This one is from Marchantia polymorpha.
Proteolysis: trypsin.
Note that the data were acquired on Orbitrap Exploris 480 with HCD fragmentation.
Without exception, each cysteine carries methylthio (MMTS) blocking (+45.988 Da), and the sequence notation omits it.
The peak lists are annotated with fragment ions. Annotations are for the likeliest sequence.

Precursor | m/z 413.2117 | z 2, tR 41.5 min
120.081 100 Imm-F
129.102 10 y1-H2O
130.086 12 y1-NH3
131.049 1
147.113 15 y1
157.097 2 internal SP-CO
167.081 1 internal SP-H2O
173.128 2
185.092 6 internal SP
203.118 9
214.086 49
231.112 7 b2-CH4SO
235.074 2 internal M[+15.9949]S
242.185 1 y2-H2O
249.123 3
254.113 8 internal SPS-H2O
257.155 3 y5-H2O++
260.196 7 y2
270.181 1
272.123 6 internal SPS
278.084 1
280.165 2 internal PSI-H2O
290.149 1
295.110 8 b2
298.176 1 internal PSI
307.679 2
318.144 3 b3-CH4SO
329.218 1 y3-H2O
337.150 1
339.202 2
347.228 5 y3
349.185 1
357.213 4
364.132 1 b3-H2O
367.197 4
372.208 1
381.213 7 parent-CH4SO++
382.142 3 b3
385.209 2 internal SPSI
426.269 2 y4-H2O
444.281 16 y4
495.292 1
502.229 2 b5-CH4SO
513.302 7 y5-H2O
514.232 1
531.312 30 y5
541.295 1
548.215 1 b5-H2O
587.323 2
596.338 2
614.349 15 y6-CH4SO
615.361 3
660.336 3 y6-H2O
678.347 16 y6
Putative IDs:
#1 FM[+15.9949]SPSIK: very high
PTMs: oxidation on M2
Theoretical neutral mass: 824.4102 Da
Precursor mass error: -1.7 ppm
Bond coverage: 6 of 6
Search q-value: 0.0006
Neutral mass: 824.409 Da
Order not shown by the fragments: none